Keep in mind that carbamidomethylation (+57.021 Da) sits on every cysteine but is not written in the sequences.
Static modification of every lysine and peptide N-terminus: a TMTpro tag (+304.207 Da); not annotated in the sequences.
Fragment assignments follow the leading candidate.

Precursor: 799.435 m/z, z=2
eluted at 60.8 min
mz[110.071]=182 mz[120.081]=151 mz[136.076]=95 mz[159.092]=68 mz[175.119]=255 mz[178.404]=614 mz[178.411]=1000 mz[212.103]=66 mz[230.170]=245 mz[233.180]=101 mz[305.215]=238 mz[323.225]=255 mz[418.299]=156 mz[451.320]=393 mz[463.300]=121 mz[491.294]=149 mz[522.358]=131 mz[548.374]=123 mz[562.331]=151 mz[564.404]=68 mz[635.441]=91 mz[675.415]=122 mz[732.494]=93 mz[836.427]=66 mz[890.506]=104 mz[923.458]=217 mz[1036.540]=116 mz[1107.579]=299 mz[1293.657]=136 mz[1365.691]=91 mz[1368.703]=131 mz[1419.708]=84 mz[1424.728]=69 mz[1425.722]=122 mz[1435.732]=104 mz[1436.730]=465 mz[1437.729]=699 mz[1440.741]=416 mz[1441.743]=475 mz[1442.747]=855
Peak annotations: 175.12 [y1], 836.43 [y7], 923.46 [y8], 1036.54 [y9], 1107.58 [y10], 491.29 [b1], 562.33 [b2], 675.42 [b3], 890.51 [b5], 463.30 [a1], 120.08 [imm F], 159.09 [imm W], 305.22 [intact tag]
Assignment: WAISQFASVER [99%]
Modified residues: only the fixed ones; Elemental formula: C67[13C]7H113N17[15N]2O20; Theoretical neutral mass: 1596.8585 Da; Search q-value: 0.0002; Protein's organism: Homo sapiens; Order not fixed by the main ion series: F6-E10

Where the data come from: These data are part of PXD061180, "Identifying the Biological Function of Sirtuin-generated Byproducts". The sample was taken from Homo sapiens. The sample: strain: HCT116; material: cell lysate; extract: soluble fraction after 48-58 °C heat gradient; multiplexed treatments: water control, O-acetyl-ADP-ribose, ADP-ribose, nicotinamide, NAD, AMP (1 mM each). Digestion protease: trypsin. Setup: Orbitrap Fusion Lumos, HCD.